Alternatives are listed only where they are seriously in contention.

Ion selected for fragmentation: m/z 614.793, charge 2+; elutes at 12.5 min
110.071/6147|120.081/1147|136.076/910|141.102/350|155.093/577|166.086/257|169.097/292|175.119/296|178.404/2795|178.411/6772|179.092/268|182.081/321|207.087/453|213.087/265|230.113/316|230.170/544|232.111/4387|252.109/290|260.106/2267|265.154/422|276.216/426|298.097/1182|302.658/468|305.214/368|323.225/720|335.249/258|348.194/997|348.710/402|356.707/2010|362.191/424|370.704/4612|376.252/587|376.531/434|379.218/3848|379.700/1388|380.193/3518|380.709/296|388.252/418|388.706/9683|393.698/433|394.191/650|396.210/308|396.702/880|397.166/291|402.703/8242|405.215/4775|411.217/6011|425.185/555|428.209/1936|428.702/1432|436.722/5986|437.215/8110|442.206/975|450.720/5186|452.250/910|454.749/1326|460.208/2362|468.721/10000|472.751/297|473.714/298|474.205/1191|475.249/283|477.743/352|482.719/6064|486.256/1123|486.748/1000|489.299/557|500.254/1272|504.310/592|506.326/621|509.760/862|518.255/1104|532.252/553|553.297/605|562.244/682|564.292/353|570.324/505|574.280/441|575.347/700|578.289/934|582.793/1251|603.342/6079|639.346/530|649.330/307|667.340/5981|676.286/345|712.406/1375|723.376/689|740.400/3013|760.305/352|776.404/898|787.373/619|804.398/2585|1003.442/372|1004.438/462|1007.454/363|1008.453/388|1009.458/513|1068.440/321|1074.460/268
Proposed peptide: [+304.2071]-M[+15.9949]TNHC[+57.0215]VF - secure
Modified residues: a TMTpro tag on the N-terminus, oxidation on M1 and carbamidomethylation on C5 | Backbone bonds with an ion: 6 of 6 | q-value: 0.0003 | Source protein: eIF5-mimic protein 1 (BZW2, Q9Y6E2) | Location: 93-99 | Protein's organism: Homo sapiens | Neutral mass: 1227.571 Da | Peptide ends: one end was not made by the enzyme
Ions assigned: 402.703 (b4^2+), 110.071 (imm(H)), 603.342 (b3-CH4SO), 482.719 (b5^2+), 667.340 (b3), 740.400 (b4-CH4SO), 804.398 (b4), 582.793 (prec-CH4SO^2+), 474.205 (b5-NH3^2+), 120.081 (imm(F)), 452.250 (b1), 776.404 (a4), 562.244 (y4), 394.191 (b4-NH3^2+), 787.373 (b4-NH3), 553.297 (b2), 489.299 (b2-CH4SO), 425.185 (y3), 532.252 (b6^2+), 639.346 (a3), 393.698 (b4-H2O^2+), 265.154 (y2), 305.214 (whole tag), 760.305 (y6-NH3), 676.286 (y5), 649.330 (b3-H2O), 473.714 (b5-H2O^2+), 397.166 (HC[+57.0215]V internal), 166.086 (y1)

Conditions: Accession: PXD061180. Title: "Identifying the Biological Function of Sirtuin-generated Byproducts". Species: Homo sapiens. Recorded for this sample: strain: HCT116; material: cell lysate; extract: soluble fraction after 48-58 °C heat gradient; multiplexed treatments: water control, O-acetyl-ADP-ribose, ADP-ribose, nicotinamide, NAD, AMP (1 mM each). Peptides were produced with trypsin as the protease. Fragmentation: HCD; instrument: Orbitrap Fusion Lumos.